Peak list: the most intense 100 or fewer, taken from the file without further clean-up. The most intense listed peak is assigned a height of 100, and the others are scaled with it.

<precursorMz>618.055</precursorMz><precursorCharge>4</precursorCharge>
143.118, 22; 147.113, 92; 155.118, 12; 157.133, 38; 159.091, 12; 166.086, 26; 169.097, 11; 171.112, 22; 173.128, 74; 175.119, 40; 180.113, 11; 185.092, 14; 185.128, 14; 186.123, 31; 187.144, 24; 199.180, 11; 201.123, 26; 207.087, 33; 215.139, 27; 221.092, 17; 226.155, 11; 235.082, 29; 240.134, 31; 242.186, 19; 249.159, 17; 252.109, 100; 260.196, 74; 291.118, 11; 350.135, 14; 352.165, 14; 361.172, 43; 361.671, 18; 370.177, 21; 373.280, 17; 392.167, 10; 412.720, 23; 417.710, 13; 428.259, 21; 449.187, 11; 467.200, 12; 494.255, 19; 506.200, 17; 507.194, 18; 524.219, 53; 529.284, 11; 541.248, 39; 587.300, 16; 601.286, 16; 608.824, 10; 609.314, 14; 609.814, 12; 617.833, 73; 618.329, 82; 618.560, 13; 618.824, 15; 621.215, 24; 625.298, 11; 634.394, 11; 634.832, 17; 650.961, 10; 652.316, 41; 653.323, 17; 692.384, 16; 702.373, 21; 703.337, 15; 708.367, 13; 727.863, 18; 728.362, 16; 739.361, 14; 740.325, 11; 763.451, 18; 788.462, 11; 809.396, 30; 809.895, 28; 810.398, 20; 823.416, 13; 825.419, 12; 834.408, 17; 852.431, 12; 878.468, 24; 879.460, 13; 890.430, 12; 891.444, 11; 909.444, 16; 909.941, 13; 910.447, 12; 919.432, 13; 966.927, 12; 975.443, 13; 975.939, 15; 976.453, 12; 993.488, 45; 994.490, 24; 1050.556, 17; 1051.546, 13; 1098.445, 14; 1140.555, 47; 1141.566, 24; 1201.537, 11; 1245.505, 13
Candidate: HNGTGGKSIYGEKFDDENFILK
Probability: 0.99
Could also be: none
Modified residues: none | Elemental formula: C110H165N29O36 | Calculated monoisotopic mass: 2468.1972 Da | Bond coverage: 16 of 21 | Protein: Peptidyl-prolyl cis-trans isomerase (PPIA, F6X6A6) | Residues: 70-91 | Protein's organism: Equus caballus | Precursor neutral mass: 2468.191 Da | Residues whose order the peaks leave open: H1-N2, G3-G5, G11-E12, D16-E17
Fragment ions:
  147.11 y1
  173.13 internal SI-CO
  186.12 internal GK
  187.14 y3^2+
  201.12 internal SI
  221.09 internal YG
  235.08 b2-NH3
  242.19 y2-H2O
  252.11 b2
  260.20 y2
  291.12 b3-H2O
  350.14 internal YGE
  361.17 b8-H2O^2+
  361.67 b8-H2O^2+ isotope
  370.18 b8^2+
  373.28 y3
  392.17 b4-H2O
  417.71 b9-H2O^2+
  449.19 b5-H2O
  467.20 b5
  507.19 b6-NH3
  524.22 b6
  601.29 b12^2+
  634.39 y5
  634.83 y10^2+
  652.32 b7
  653.32 b7 isotope
  727.86 y12^2+
  728.36 y12^2+ isotope
  809.40 y13^2+
  809.90 y13^2+ isotope
  810.40 y13^2+ 2nd isotope
  852.43 b9
  878.47 y7
  909.44 y15^2+
  909.94 y15^2+ isotope
  910.45 y15^2+ 2nd isotope
  966.93 b18-NH3^2+
  975.44 b18^2+
  975.94 b18^2+ isotope
  993.49 y8
  994.49 y8 isotope
  1140.56 y9
  1141.57 y9 isotope

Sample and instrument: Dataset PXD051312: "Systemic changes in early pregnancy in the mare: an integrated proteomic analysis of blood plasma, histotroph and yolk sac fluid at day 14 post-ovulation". The sample under study is from Equus caballus. The study examines systemic proteome changes in early equine pregnancy by comparing blood plasma from pregnant and non-pregnant Thoroughbred mares at day 14 after ovulation. Plasma results were aligned with proteomes of uterine fluid (histotroph) and conceptus yolk sac fluid from 14-day pregnant mares. Digestion enzyme: trypsin. Fragmentation method: HCD.